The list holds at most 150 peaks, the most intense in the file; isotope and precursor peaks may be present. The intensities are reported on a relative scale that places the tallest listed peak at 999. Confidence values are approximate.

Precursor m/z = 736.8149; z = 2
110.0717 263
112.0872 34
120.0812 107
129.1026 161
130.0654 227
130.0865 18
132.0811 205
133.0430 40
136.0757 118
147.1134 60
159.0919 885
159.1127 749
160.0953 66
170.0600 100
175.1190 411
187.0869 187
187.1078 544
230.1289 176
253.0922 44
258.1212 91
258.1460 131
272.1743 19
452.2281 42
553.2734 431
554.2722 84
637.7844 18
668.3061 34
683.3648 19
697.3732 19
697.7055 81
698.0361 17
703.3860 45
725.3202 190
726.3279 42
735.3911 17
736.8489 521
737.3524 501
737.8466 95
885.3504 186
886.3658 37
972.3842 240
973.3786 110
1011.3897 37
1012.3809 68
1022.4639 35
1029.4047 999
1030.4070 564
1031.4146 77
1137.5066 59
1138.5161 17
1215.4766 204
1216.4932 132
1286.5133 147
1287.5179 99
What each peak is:
* 175.1190 = y1 +R
* 452.2281 = y3 +YN
* 553.2734 = y4 +T
* 668.3061 = y5 +D
* 725.3202 = y6 +G
* 885.3504 = y7 +C(cam)
* 972.3842 = y8 +S
* 1029.4047 = y9 +G
* 1215.4766 = y10 +W
* 1286.5133 = y11 +A
* 187.1078 = b2 +SV
* 258.1460 = b3 +A
* 1011.3897 = y9-H2O
* 1012.3809 = y9-NH3
* 159.1127 = a2
* 112.0872 = Imm-R-NH3
* 133.0430 = Imm-C(cam)
* 136.0757 = Imm-Y
* 159.0919 = Imm-W
* 160.0953 = Imm-W isotope
* 554.2722 = y4 isotope
* 726.3279 = y6 isotope
* 1030.4070 = y9 isotope
* 1031.4146 = y9 2nd isotope
* 1287.5179 = y11 isotope
Call: SVAWGSC(cam)GDTYNR (prob. 0.99)
Formula: C61H89N19O22S
Bonds covered: 10 of 12
Neutral mass: 1471.615 Da

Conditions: Source species: Arabidopsis thaliana. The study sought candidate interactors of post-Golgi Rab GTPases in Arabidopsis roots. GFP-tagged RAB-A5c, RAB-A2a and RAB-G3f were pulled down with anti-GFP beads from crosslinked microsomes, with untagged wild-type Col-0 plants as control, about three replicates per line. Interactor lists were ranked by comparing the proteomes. Recorded for this sample: strain: Col-0; material: roots; treatment: naphthyl acetic acid; dose: 5 µM; time: 3 days after treatment (17 days growth); medium: 0.3x Murashige and Skoog, 1% sucrose, liquid; extract: anti-GFP co-immunoprecipitation of crosslinked microsomes. Proteins were digested with trypsin. Note that the instrument was Q Exactive.